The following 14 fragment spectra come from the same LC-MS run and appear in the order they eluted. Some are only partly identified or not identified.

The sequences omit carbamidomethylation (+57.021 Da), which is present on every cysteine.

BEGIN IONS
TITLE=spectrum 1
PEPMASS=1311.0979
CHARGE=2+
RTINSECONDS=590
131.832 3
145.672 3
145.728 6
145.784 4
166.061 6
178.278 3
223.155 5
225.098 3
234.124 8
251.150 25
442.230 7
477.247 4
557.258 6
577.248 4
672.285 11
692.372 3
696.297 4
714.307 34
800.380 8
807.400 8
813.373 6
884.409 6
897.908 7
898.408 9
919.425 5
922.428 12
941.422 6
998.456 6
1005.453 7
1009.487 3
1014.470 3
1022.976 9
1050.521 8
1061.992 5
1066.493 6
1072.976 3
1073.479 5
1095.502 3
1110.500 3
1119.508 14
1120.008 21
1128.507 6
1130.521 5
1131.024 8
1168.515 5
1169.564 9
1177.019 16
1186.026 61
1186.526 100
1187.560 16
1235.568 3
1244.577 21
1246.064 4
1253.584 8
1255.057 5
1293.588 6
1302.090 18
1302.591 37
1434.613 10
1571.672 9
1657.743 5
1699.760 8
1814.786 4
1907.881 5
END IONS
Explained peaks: y6 (577.248) | y7 +H (714.307) | y8 +V (813.373) | y9 +A (884.409) | y10 +N (998.456) | y14 (1434.613) | y15 +H (1571.672) | y16 +K (1699.760) | y17 +D (1814.786) | y20++ +SKD (1072.976) | y22++ +PE (1186.026) | b2 +LH (251.150) | b4 +PE (477.247) | b6 +SK (692.372) | b7 +D (807.400) | b8 +D (922.428) | b9 +K (1050.521) | b17 (1907.881) | b18++ +H (1022.976) | b19++ +S (1066.493) | b21++ +GA (1130.521) | y7-H2O (696.297) | y22-H2O++ (1177.019) | b10-H2O (1169.564) | b18-NH3++ (1014.470) | b23-H2O++ (1235.568) | a2 (223.155) | parent-H2O++ (1302.090) | parent-NH3++ (1302.591) | internal-HS (225.098) | internal-PESK (442.230) | internal-PESKD (557.258) | internal-PESKDD (672.285) | y20++ M+1 (1073.479) | b21++ M+1 (1131.024) | y22++ M+1 (1186.526)
Peptide call: LHPESKDDKHGSYENAVHSGALDD, high

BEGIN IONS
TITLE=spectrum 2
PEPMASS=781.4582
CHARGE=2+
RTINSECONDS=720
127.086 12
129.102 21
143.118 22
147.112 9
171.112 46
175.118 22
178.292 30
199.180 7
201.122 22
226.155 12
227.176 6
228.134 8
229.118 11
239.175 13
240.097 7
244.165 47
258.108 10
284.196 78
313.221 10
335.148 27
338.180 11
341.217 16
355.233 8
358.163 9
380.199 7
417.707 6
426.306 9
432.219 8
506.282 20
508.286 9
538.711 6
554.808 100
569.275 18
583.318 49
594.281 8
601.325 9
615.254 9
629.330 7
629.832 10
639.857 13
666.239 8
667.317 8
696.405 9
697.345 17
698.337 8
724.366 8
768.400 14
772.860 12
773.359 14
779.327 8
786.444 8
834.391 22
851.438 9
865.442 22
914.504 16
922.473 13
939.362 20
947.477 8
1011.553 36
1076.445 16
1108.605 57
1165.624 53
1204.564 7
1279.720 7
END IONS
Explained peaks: y1 +K (147.112) | y2 +P (244.165) | y6 (601.325) | y8 +GK (786.444) | y10 +GA (914.504) | y11 +P (1011.553) | y11++ (506.282) | y12 +P (1108.605) | y12++ (554.808) | y13 +G (1165.624) | y13++ (583.318) | y14++ +L (639.857) | y15++ +L (696.405) | b2 +AV (171.112) | b3 +L (284.196) | y1-H2O (129.102) | y2-H2O (226.155) | a2 (143.118) | internal-LL-CO (199.180) | internal-LL (227.176) | internal-PPGAGK (508.286)
Peptide call: AVLLGPPGAGKGTQAPK, high

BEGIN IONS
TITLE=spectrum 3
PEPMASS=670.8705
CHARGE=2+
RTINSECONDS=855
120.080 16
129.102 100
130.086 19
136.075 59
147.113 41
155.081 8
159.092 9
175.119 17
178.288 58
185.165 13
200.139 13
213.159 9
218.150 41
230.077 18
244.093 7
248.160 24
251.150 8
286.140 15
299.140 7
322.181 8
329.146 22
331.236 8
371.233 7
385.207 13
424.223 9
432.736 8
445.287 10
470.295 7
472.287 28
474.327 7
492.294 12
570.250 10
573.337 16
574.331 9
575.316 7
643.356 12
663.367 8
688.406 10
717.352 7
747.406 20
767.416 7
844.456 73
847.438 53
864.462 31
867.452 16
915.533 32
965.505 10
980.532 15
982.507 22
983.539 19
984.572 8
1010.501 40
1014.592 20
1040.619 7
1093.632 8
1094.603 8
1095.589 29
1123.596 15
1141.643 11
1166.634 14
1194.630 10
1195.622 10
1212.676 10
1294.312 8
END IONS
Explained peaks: y1 +K (147.113) | y2 +A (218.150) | y3 +I (331.236) | b6 (643.356) | b6++ (322.181) | b8 +FG (847.438) | b8++ (424.223) | b9 +Y (1010.501) | b10 +I (1123.596) | b11 +A (1194.630) | y1-H2O (129.102) | y1-NH3 (130.086) | y2-H2O (200.139) | y10-H2O (1095.589) | y11-H2O (1166.634) | a9 (982.507) | imm(F) (120.080) | imm(Y) (136.075)
Peptide call: RATVNTFGYIAK, medium

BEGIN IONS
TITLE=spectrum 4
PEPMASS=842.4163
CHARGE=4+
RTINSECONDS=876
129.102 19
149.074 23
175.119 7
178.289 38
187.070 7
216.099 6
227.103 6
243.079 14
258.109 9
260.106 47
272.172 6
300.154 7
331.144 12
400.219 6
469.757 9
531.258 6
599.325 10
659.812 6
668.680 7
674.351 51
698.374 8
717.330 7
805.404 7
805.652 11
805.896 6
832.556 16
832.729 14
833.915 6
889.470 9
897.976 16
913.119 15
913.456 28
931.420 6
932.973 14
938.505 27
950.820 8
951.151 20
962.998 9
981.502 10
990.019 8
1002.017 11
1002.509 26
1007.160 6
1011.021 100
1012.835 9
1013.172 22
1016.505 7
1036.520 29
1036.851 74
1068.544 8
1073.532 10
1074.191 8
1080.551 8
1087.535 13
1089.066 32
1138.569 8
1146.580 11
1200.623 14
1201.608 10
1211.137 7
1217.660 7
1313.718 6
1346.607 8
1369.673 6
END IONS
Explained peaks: y1 +R (175.119) | y2 +P (272.172) | y11++ (698.374) | y15++ (897.976) | y17++ +PE (1011.021) | y17+++ (674.351) | y19++ +GV (1089.066) | y20++ +D (1146.580) | y24+++ (913.119) | y25+++ +I (950.820) | y27+++ +GE (1012.835) | y28+++ +A (1036.520) | b2 +MQ (260.106) | b3 +A (331.144) | b13 (1346.607) | y15-NH3++ (889.470) | y17-H2O++ (1002.017) | y17-NH3++ (1002.509) | y19-NH3++ (1080.551) | b2-NH3 (243.079) | internal-GE (187.070) | internal-PE (227.103) | internal-AGE (258.109) | internal-GEI (300.154) | internal-KDGV (400.219) | y24+++ M+1 (913.456) | y25+++ M+1 (951.151) | y27+++ M+1 (1013.172) | y28+++ M+1 (1036.851)
Peptide call: MQAGEIGEMKDGVPEGTQLQAHRNPTYRPR, fairly high

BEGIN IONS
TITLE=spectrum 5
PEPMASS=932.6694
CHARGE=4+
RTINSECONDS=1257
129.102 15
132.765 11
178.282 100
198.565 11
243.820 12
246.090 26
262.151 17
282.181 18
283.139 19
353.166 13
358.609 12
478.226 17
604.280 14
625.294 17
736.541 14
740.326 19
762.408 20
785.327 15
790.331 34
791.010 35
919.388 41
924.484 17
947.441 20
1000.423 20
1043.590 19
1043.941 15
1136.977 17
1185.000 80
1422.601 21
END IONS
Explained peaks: y2 +SR (262.151) | y4 +SE (478.226) | y5 +F (625.294) | y6 +D (740.326) | y12 (1422.601) | y17++ (1000.423) | y18++ +S (1043.941) | y21++ +PGQ (1185.000) | y21+++ (790.331) | b2 +MN (246.090) | b8 (947.441) | internal-PAI (282.181) | internal-PGQ (283.139)
Peptide call: MNVCVSKQPAIMPGQSYGLEDGSCSYKDFSESR, fairly high

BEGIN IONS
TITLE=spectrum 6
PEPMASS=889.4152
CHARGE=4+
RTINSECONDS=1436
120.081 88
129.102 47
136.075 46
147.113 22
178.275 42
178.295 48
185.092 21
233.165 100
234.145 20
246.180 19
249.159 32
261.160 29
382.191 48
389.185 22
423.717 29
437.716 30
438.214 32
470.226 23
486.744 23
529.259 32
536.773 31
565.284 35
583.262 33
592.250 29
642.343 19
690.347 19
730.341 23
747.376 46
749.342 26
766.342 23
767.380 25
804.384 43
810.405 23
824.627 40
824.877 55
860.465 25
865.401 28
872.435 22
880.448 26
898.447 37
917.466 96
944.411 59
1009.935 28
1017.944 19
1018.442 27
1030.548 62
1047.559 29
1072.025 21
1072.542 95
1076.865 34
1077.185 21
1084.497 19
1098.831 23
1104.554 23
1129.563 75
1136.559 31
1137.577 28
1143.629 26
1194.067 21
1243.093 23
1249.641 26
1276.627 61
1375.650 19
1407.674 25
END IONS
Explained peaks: y1 +K (147.113) | y7 (747.376) | y8 +I (860.465) | y10 +PD (1072.542) | y10++ (536.773) | y11 +G (1129.563) | y11++ (565.284) | y12 +F (1276.627) | y13 +M (1407.674) | y30+++ (1098.831) | b2 +LF (261.160) | b18++ (1017.944) | y1-H2O (129.102) | y20-H2O++ (1084.497) | a2 (233.165) | internal-PSGLD (470.226) | imm(F) (120.081) | imm(Y) (136.075) | b18++ M+1 (1018.442)
Peptide call: LFPSGLDQKDMHGDSEYNIMFGPDICGPGTKK, fairly high

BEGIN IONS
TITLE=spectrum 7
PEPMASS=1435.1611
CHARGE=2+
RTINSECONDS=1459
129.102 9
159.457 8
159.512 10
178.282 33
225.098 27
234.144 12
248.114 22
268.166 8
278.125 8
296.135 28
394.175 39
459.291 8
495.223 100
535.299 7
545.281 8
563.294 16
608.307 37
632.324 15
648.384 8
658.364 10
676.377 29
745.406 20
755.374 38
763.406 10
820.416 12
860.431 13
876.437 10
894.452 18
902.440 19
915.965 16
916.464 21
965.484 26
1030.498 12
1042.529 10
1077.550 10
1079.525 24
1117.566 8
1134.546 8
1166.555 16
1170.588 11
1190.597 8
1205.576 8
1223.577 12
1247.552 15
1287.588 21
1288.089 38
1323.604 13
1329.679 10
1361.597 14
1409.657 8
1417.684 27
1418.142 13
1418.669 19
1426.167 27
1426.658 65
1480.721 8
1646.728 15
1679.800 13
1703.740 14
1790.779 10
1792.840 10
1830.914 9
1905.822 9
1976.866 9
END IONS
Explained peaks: y2 +SK (234.144) | y3 +C (394.175) | y4 +T (495.223) | y5 +I (608.307) | y6 +F (755.374) | y7 +F (902.440) | y8 +Q (1030.498) | y10 +GC (1247.552) | y11 +N (1361.597) | y14 +PST (1646.728) | y15 +G (1703.740) | y16 +S (1790.779) | y24++ (1287.588) | b2 +HS (225.098) | b3 +A (296.135) | b6 +PGL (563.294) | b7 +L (676.377) | b8 +S (763.406) | b9 +M (894.452) | b10 +A (965.484) | b11 +N (1079.525) | b12 +S (1166.555) | b13 +G (1223.577) | y1-H2O (129.102) | b3-H2O (278.125) | b6-H2O (545.281) | b7-H2O (658.364) | b8-H2O (745.406) | b9-H2O (876.437) | b13-H2O (1205.576) | a6 (535.299) | a7 (648.384) | internal-PGL (268.166) | y24++ M+1 (1288.089)
Peptide call: HSAPGLLSMANSGPSTNGCQFFITCSK, high

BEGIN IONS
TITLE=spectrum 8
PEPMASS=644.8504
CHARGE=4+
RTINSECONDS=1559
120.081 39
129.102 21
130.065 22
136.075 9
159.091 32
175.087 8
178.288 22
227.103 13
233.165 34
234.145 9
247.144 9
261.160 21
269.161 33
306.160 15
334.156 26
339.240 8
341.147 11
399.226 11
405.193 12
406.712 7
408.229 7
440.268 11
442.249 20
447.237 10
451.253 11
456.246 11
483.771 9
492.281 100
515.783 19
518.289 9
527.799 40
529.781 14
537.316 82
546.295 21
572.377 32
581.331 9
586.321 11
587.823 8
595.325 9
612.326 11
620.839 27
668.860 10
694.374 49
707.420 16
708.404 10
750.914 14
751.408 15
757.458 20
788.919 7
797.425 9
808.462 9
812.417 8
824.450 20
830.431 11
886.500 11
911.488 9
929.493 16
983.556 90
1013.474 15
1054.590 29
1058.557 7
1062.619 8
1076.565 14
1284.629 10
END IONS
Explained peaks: y4 (492.281) | y11++ (620.839) | y13++ +FI (750.914) | b2 +FI (261.160) | b9 (1076.565) | b10++ +F (612.326) | b11++ +I (668.860) | y1-H2O (129.102) | b9-H2O (1058.557) | b9-H2O++ (529.781) | a2 (233.165) | imm(F) (120.081)
Peptide call: FISPQLRM(+15.99)SFIVFSTRGTTLMK, low

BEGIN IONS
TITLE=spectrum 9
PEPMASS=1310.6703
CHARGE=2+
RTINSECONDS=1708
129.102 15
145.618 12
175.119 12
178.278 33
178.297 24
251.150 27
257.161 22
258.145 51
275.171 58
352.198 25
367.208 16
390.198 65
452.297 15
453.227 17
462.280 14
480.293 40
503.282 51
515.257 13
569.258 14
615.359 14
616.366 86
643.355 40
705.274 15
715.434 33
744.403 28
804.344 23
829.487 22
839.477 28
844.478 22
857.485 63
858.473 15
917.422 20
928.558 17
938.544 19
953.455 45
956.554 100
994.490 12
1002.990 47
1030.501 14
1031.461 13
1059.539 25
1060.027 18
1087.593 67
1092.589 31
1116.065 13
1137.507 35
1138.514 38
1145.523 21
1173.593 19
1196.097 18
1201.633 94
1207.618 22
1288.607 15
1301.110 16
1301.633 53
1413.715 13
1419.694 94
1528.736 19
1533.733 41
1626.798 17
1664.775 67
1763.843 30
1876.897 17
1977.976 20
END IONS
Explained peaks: y2 +QK (275.171) | y3 +D (390.198) | y4 +I (503.282) | y5 +L (616.366) | y6 +V (715.434) | y7 +E (844.478) | y9 +TF (1092.589) | y10 +D (1207.618) | y12 +PD (1419.694) | y13 +N (1533.733) | y14 +M (1664.775) | y15 +V (1763.843) | y17 +TL (1977.976) | y20++ +HLY (1196.097) | b3 +KTH (367.208) | b4 +L (480.293) | b5 +Y (643.355) | b6 +T (744.403) | b7 +L (857.485) | b8 +V (956.554) | b9 +M (1087.593) | b10 +N (1201.633) | b12 +PD (1413.715) | b13 +D (1528.736) | b16++ +TFE (953.455) | b17++ +V (1002.990) | b18++ +L (1059.539) | b19++ +I (1116.065) | b20++ +D (1173.593) | y1-H2O (129.102) | y2-H2O (257.161) | y2-NH3 (258.145) | b4-H2O (462.280) | b7-H2O (839.477) | b8-H2O (938.544) | a4 (452.297) | a5 (615.359) | a7 (829.487) | a8 (928.558) | internal-HL (251.150) | internal-THL (352.198) | internal-THLY (515.257) | internal-PDDTFE (705.274)
Peptide call: KTHLYTLVMNPDDTFEVLIDQK, high

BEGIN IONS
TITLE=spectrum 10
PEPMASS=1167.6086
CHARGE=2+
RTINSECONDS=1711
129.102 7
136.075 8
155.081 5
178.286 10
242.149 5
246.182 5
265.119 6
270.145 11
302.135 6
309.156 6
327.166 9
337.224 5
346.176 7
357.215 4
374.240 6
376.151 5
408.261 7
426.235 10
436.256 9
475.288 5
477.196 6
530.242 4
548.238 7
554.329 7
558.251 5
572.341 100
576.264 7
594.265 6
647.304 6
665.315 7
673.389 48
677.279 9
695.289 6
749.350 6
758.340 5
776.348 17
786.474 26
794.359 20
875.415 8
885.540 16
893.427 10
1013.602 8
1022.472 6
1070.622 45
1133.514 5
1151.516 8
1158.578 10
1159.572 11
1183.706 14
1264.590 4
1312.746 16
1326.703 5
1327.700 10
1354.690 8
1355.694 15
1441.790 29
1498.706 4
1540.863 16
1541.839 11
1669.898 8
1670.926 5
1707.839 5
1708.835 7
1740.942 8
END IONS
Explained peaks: y2 +VK (246.182) | y3 +Q (374.240) | y4 +T (475.288) | y5 +P (572.341) | y6 +T (673.389) | y7 +L (786.474) | y8 +V (885.540) | y9 +Q (1013.602) | y10 +G (1070.622) | y11 +L (1183.706) | y12 +E (1312.746) | y13 +E (1441.790) | y14 +V (1540.863) | y15 +E (1669.898) | y16 +A (1740.942) | b6 (665.315) | b7 +E (794.359) | b8 +V (893.427) | b9 +E (1022.472) | b10 +E (1151.516) | b11 +L (1264.590) | y1-H2O (129.102) | y3-NH3 (357.215) | y5-H2O (554.329) | b3-H2O (346.176) | b5-H2O (576.264) | b6-H2O (647.304) | b7-H2O (776.348) | b8-H2O (875.415) | internal-TY (265.119) | internal-TEA (302.135) | internal-PTQ-H2O (309.156) | internal-PTQ (327.166) | internal-PTQV (426.235) | imm(Y) (136.075)
Peptide call: VTYTEAEVEELGQVLTPTQVK, high

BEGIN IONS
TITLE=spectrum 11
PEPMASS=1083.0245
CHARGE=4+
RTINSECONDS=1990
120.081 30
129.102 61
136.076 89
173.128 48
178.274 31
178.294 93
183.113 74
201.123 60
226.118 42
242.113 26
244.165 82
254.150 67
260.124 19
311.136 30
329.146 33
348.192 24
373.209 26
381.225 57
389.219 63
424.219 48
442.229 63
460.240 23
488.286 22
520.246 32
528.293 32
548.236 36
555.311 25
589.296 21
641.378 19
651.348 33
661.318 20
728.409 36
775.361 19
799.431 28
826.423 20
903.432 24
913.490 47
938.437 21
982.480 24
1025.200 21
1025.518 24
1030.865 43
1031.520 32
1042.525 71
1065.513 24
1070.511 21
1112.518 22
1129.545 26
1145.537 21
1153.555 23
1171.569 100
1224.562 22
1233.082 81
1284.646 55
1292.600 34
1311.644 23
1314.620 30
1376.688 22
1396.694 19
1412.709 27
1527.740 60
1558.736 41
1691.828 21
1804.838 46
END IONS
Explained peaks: y2 +PK (244.165) | y3 +H (381.225) | y4 +F (528.293) | y5 +L (641.378) | y6 +S (728.409) | y8 +NA (913.490) | y9 +E (1042.525) | y10 +E (1171.569) | y11 +L (1284.646) | y12 +Q (1412.709) | y13 +D (1527.740) | y15 +NY (1804.838) | y21++ (1233.082) | y22++ +Y (1314.620) | b2 +IS (201.123) | b4 +AT (373.209) | b5 +S (460.240) | y1-H2O (129.102) | y10-H2O (1153.555) | y21-NH3++ (1224.562) | b2-H2O (183.113) | b3-H2O (254.150) | b5-H2O (442.229) | b6-H2O (555.311) | b10-H2O (1065.513) | a2 (173.128) | internal-SAT-H2O (242.113) | internal-SAT (260.124) | internal-SIF (348.192) | internal-PYK (389.219) | internal-PYKV (488.286) | internal-PETGY (548.236) | internal-PYKVY (651.348) | internal-PETGYI (661.318) | imm(F) (120.081) | imm(Y) (136.076)
Peptide call: ISATSIFFESMPYKVYPETGYINYDQLEENASLFHPK, high

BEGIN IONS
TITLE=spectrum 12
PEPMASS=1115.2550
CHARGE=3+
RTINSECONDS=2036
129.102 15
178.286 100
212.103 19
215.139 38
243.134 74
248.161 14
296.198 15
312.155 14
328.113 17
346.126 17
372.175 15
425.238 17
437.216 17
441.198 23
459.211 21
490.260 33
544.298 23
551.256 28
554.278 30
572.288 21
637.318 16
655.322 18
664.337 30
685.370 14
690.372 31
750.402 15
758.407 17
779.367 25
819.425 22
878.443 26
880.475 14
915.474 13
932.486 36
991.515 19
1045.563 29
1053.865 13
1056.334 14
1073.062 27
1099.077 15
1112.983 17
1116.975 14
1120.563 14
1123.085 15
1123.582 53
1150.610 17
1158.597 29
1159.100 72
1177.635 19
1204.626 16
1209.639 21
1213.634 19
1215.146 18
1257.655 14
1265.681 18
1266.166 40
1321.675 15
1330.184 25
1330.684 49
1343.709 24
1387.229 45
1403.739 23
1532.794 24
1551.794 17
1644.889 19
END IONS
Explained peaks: y2 +TK (248.161) | y4 +NQ (490.260) | y6 +SL (690.372) | y7 +E (819.425) | y8 +I (932.486) | y14 (1644.889) | y20++ (1123.085) | y21++ +A (1158.597) | y22++ +L (1215.146) | y23++ +T (1265.681) | y24++ +E (1330.184) | b2 +LE (243.134) | b3 +E (372.175) | b4 +S (459.211) | b5 +L (572.288) | b6 +L (685.370) | b8 +ET (915.474) | y1-H2O (129.102) | y24-NH3++ (1321.675) | b4-H2O (441.198) | b5-H2O (554.278) | a2 (215.139) | a5 (544.298) | internal-EES-H2O (328.113) | internal-EES (346.126) | y21++ M+1 (1159.100) | y24++ M+1 (1330.684)
Peptide call: LEESLLETLATSQGNILENKDLIESLNQTK, high

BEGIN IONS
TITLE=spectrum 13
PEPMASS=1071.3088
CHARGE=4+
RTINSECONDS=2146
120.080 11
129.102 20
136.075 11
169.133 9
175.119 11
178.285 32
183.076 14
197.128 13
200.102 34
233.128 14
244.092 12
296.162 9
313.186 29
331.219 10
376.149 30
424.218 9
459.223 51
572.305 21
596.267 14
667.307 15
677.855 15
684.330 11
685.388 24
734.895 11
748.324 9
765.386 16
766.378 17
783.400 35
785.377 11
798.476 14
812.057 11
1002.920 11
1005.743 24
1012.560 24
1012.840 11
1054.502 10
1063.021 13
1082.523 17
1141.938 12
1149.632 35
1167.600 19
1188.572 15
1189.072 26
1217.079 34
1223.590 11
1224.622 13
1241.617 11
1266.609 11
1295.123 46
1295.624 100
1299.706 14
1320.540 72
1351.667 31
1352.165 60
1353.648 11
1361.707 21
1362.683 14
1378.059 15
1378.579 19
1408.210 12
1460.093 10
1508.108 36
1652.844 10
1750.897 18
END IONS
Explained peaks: y9 (1149.632) | y11 +PD (1361.707) | y18++ (1082.523) | y20++ +PD (1188.572) | y21++ +G (1217.079) | y22++ +V (1266.609) | y23++ +G (1295.123) | y24++ +L (1351.667) | y25++ +I (1408.210) | b2 +QA (200.102) | b3 +L (313.186) | b7 (684.330) | b8 +V (783.400) | b12 (1241.617) | y1-H2O (129.102) | b2-NH3 (183.076) | b3-NH3 (296.162) | b4-NH3 (424.218) | b6-NH3 (596.267) | b7-NH3 (667.307) | b8-H2O (765.386) | b12-H2O (1223.590) | internal-GDA (244.092) | internal-PVFD (459.223) | internal-PVFDL (572.305) | internal-PVFDLL (685.388) | imm(F) (120.080) | y20++ M+1 (1189.072) | y23++ M+1 (1295.624) | y24++ M+1 (1352.165)
Peptide call: QALQGDAVPVFDLLILGVGPDGHTCSLFPDHPLLQEREK, fairly high

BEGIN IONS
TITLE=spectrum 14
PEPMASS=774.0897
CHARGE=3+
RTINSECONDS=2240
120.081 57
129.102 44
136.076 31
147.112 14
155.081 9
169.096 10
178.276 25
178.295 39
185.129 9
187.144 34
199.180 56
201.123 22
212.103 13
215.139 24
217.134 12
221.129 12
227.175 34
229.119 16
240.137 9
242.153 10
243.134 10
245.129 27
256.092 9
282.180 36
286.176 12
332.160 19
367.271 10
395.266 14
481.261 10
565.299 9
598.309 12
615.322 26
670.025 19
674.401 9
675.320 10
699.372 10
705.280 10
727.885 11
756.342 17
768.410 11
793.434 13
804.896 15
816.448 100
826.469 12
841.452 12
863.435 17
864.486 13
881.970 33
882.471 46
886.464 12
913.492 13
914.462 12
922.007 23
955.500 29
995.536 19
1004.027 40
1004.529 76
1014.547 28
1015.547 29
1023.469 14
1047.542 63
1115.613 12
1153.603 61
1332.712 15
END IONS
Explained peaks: y13++ (816.448) | y14++ +M (881.970) | y15++ +F (955.500) | y16++ +P (1004.027) | y17++ +S (1047.542) | b2 +LL (227.175) | b9-H2O (1014.547) | a2 (199.180) | parent-NH3+++ (768.410) | internal-SPF (332.160) | imm(F) (120.081) | y14++ M+1 (882.471) | y16++ M+1 (1004.529) | b9-H2O M+1 (1015.547)
Peptide call: LLSPFMPFVTEELFQRLPR, fairly high

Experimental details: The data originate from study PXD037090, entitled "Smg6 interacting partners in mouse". The specimen is from Mus musculus. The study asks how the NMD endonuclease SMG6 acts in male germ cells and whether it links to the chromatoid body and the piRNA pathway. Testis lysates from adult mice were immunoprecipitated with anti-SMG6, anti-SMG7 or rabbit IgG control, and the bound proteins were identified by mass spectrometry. Conditions of this sample: material: chromatoid body from testis; genotype: Smg6 germ-cell conditional knockout (Ngn3-Cre); extract: DDX4 immunoprecipitation (chromatoid body isolation). Protein cleavage by trypsin. Data were collected with HCD fragmentation on LTQ Orbitrap Elite.